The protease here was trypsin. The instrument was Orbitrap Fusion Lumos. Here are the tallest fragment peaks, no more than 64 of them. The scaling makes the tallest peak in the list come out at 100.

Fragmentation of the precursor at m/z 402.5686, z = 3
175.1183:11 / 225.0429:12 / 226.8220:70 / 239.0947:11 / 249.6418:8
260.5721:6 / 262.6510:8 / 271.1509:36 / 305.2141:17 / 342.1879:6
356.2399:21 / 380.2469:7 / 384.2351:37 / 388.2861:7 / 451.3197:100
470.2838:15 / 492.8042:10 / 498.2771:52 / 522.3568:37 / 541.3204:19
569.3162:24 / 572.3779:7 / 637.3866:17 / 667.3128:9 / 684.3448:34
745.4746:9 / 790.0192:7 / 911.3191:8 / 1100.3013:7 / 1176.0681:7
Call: RNINADAK(+304.21)
How sure: 0.99
Mods: a TMTpro tag on K8; Elemental formula: C44[13C]7H89N15[15N]2O16; Error: -0.7 ppm; Source protein: DM2 domain-containing protein (Bd1337, Q6MNC2); Protein's organism: Bdellovibrio bacteriovorus; Observed mass: 1204.684 Da
Annotation:
  249.64 b4++
  271.15 b2
  305.21 whole tag
  356.24 a3
  384.24 b3
  451.32 y1
  470.28 a4
  498.28 b4
  522.36 y2
  541.32 a5
  569.32 b5
  637.39 y3
  667.31 b6-NH3
  684.34 b6